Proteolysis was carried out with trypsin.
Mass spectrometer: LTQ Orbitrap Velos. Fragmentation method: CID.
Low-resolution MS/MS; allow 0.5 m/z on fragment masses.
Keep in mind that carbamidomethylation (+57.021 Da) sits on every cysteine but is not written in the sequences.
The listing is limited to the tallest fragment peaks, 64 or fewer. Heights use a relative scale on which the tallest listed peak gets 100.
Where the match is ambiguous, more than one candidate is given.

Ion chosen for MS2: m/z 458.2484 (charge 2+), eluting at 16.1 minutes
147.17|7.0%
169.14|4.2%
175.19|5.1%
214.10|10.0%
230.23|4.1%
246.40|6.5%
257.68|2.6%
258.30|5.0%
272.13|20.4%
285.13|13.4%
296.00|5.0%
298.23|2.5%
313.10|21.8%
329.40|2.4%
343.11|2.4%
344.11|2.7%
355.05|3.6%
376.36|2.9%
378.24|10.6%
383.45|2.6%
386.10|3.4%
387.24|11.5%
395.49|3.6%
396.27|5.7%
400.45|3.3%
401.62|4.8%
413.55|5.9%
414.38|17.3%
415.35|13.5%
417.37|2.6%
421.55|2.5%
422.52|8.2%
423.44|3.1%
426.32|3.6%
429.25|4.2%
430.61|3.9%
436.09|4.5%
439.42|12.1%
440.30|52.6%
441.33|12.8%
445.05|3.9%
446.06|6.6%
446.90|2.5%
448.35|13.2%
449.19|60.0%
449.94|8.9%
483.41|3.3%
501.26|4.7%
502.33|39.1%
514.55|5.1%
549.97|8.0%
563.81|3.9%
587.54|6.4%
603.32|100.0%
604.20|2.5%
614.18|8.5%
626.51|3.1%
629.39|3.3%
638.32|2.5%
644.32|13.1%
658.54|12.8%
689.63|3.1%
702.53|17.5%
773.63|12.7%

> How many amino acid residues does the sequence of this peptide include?
Number of residues: 9.

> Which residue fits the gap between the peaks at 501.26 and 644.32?
Here the gap is 143.06, a match for glutamate (E) with methylation with its residue mass of 143.06.

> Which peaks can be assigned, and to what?
y1 at 175.19 | y2 at 272.13 | y4 at 502.33 | y5 at 603.32 | y6 at 702.53 | y7 at 773.63 | y7^2 at 387.24 | b3 at 214.10 | b4 at 313.10 | b5 at 414.38 | b6 at 501.26 | b7 at 644.32 | b5-H2O at 396.27 | b6-H2O at 483.41 | parent-H2O^2 at 449.19 | y5 isotope at 604.20

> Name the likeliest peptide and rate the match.
1) AAAVTSE(me)PR: very likely, 90%

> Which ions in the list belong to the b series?
b3, b4, b5, b6 and b7.

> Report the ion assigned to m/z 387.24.
The annotation at m/z 387.24 is y7^2, which stands for the last 7 residues (AVTSEPR), charge 2+.

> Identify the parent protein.
CN hydrolase domain-containing protein (BN1723_017273, A0A0G4KRZ9), residues 8 to 16.